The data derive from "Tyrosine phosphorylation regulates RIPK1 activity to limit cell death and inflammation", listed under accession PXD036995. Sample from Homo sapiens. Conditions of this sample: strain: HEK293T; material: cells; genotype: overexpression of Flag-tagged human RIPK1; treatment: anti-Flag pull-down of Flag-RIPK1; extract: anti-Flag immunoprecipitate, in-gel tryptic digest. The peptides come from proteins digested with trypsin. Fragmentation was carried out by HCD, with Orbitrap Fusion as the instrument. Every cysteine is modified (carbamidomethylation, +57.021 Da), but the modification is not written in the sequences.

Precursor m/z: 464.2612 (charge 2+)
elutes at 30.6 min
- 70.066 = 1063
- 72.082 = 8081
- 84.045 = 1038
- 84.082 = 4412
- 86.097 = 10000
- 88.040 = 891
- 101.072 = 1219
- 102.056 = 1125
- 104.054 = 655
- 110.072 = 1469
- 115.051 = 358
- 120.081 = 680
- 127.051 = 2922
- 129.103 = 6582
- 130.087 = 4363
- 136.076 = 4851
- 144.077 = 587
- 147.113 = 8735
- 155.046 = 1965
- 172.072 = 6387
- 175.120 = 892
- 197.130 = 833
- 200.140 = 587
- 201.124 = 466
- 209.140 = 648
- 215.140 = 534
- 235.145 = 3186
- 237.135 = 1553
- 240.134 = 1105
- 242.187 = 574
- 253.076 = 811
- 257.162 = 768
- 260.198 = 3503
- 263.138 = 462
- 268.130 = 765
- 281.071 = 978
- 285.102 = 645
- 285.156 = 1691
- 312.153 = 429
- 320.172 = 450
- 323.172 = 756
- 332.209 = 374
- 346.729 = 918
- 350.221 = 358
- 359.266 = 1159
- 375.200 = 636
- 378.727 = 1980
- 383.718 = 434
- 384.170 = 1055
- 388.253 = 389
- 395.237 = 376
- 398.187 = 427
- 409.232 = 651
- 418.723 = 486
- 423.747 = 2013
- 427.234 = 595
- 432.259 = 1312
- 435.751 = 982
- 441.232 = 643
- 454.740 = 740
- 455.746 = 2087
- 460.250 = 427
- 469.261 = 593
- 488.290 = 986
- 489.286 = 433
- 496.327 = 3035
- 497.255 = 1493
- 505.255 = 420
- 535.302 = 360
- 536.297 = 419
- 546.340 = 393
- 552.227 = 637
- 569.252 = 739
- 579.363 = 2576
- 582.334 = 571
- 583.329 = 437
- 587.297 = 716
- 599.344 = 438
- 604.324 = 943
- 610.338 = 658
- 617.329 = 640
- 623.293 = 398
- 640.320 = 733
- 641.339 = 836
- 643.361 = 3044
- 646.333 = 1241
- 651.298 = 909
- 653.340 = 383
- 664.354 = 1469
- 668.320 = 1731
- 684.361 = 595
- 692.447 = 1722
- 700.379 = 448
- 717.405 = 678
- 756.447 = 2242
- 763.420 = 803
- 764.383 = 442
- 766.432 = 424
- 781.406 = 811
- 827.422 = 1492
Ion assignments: y1 +K = 147.113, y2 +L = 260.198, y3 +V = 359.266, y4 +H = 496.327, y5 +M[Oxidation] = 643.361, y6 +L = 756.447, y6^2 = 378.727, y7^2 +N = 435.751, b2 +GN = 172.072, b3 +L = 285.156, b5 +M[Oxidation]H = 569.252, b6 +V = 668.320, b7 +L = 781.406, y1-18 = 129.103, y1-17 = 130.087, y2-18 = 242.187, y5-64 = 579.363, y6-64 = 692.447, y6-64^2 = 346.729, y7-17^2 = 427.234, b2-17 = 155.046, b3-17 = 268.130, b5-64 = 505.255, b5-17 = 552.227, b6-64 = 604.324, b6-17 = 651.298, b7-64 = 717.405, b7-17 = 764.383, a2 = 144.077, a3 = 257.162, precursor-64^2 = 432.259, precursor-17^2 = 455.746, internal-HV-28 = 209.140, internal-HV = 237.135, internal-M[Oxidation]H = 285.102, internal-HVL = 350.221, internal-M[Oxidation]HV = 384.170, internal-LM[Oxidation]H = 398.187, internal-LM[Oxidation]HV = 497.255, Imm-V = 72.082, Imm-K-17 = 84.082, Imm-L/I = 86.097, Imm-M = 104.054, Imm-H = 110.072
Call: GNLM[Oxidation]HVLK, high
Modifications: oxidation on M4; Chemical formula: C40H70N12O11S; Calculated monoisotopic mass: 926.5008 Da; Error: +7.6 ppm; Explained intensity: 66%; Bonds covered: 7 of 7; Protein's organism: Homo sapiens; Neutral mass: 926.508 Da; Order not fixed by the main ion series: none